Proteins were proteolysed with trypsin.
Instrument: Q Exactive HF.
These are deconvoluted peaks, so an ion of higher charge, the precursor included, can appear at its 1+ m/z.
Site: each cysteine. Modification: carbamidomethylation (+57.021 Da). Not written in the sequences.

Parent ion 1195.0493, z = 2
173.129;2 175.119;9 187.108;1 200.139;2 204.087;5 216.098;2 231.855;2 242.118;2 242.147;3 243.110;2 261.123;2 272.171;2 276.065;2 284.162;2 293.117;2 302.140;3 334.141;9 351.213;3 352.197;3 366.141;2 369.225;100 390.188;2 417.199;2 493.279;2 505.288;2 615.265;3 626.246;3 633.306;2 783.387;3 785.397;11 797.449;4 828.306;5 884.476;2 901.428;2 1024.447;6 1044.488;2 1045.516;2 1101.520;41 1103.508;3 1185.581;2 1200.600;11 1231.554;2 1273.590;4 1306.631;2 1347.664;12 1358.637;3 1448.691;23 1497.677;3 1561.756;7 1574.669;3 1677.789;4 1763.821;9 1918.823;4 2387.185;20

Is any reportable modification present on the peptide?
No reportable modification.

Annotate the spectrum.
175.119 is y1 +R, 272.171 is y2 +P, 369.225 is y3 +P, 785.397 is y7, 884.476 is y8 +V, 1044.488 is y9 +C, 1101.520 is y10 +G, 1200.600 is y11 +V, 1347.664 is y12 +F, 1448.691 is y13 +T, 1561.756 is y14 +L, 1763.821 is y16 +SD, 334.141 is b3 +FAD, 626.246 is b5 +YE, 828.306 is b7 +SD, 351.213 is y3-H2O, 352.197 is y3-NH3, 417.199 is int SDLT

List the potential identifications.
#1 FADYESDLTFVGCVGMLDPPR - high

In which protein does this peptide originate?
Calcium-transporting ATPase (atp2a2a, A0A8M2BEU8), residues 582 to 602.

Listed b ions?
b3, b5 and b7.